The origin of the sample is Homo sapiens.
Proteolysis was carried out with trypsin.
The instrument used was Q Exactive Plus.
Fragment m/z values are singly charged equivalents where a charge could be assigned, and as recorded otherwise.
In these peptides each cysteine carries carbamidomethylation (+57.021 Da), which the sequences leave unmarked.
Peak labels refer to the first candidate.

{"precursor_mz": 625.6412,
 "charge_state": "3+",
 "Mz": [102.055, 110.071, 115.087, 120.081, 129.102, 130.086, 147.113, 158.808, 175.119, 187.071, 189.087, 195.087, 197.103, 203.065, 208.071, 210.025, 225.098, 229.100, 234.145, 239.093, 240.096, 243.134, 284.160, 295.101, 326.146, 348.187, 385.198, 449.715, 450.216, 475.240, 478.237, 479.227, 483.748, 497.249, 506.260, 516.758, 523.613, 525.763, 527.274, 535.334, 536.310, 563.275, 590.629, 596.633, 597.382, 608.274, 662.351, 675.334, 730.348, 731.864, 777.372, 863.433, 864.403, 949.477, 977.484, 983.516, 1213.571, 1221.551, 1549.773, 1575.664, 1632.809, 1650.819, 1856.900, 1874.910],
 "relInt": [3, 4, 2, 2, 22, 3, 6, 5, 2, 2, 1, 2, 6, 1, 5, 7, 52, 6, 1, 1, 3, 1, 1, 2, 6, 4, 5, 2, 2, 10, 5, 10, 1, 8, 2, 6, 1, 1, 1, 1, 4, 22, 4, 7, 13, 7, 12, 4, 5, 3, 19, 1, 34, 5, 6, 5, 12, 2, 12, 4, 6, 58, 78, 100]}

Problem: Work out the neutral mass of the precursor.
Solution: Result 1873.902 Da; calc: (m/z − 1.00728) × 3.

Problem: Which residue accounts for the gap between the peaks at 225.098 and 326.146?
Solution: Measured gap 101.048 versus residue mass 101.048: a match to threonine (T).

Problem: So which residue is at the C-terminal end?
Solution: K, that is, lysine.

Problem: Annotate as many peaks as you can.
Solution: immonium E 102.055; immonium H 110.071; y1-H2O+ 129.102; y1-NH3+ 130.086; y1+ 147.113; int TS 189.087; a2+ 197.103; int SD 203.065; b2+ 225.098; y2+ 234.145; int EL 243.134; b3+ 326.146; y4+ 348.187; b7++ 385.198; b8++ 449.715; b9-H2O++ 497.249; b9++ 506.260; y6+ 563.275; y17+++ 596.633; y7+ 662.351; y13++ 675.334; y14++ 731.864; y8+ 777.372; y9+ 864.403; y10+ 977.484; b11+ 1213.571; y12+ 1221.551; y15+ 1549.773; y16-H2O+ 1632.809; y16+ 1650.819; prec+ 1874.910

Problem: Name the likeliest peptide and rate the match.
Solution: SHTSLKDELSDVSQGGSK - confident, 99%